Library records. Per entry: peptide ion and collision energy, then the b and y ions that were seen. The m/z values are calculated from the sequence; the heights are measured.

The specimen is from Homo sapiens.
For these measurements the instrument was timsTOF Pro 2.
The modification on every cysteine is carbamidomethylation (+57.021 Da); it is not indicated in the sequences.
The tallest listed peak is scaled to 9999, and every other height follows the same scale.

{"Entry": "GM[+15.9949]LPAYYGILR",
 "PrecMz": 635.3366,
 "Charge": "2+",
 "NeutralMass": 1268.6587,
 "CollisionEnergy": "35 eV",
 "ms2": [[458.309, 5854, "y(4)"], [621.372, 8861, "y(5)"], [784.435, 3659, "y(6)"], [952.525, 9999, "y(8)"], [982.470, 8456, "b(9)"], [1065.609, 8617, "y(9)"]]}

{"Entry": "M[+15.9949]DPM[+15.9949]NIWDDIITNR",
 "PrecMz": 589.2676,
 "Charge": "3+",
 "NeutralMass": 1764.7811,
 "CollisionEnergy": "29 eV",
 "ms2": [[252.150, 9999, "y(4)++"], [503.294, 7470, "y(4)"], [616.378, 6083, "y(5)"], [621.201, 9818, "b(5)"], [630.323, 3916, "y(10)++"], [731.405, 4880, "y(6)"], [734.285, 6083, "b(6)"], [846.432, 7167, "y(7)"], [1032.511, 8012, "y(8)"]]}

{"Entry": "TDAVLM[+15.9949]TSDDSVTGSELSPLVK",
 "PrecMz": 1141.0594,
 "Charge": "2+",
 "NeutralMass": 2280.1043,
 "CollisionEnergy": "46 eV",
 "ms2": [[246.181, 6025, "y(2)"], [387.187, 3078, "b(4)"], [456.318, 7284, "y(4)"], [500.271, 5034, "b(5)"], [543.350, 9999, "y(5)"], [647.307, 6059, "b(6)"], [656.434, 4570, "y(6)"], [748.355, 3708, "b(7)"], [785.477, 4404, "y(7)"], [835.387, 6591, "b(8)"], [929.530, 3476, "y(9)"], [950.414, 2881, "b(9)"], [1030.578, 3047, "y(10)"], [1152.473, 1192, "b(11)"], [1216.678, 4204, "y(12)"], [1251.541, 4172, "b(12)"], [1331.705, 3012, "y(13)"], [1352.589, 2417, "b(13)"]]}

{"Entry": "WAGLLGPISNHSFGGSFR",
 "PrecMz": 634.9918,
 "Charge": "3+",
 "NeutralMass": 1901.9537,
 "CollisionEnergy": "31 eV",
 "ms2": [[258.124, 7275, "b(2)"], [262.135, 3037, "y(5)++"], [466.241, 8847, "y(4)"], [541.313, 4135, "b(5)"], [670.331, 5185, "y(6)"], [681.831, 9003, "y(13)++"], [738.373, 9159, "y(14)++"], [757.363, 6752, "y(7)"], [823.426, 9999, "y(16)++"], [1008.465, 3559, "y(9)"], [1095.497, 4973, "y(10)"]]}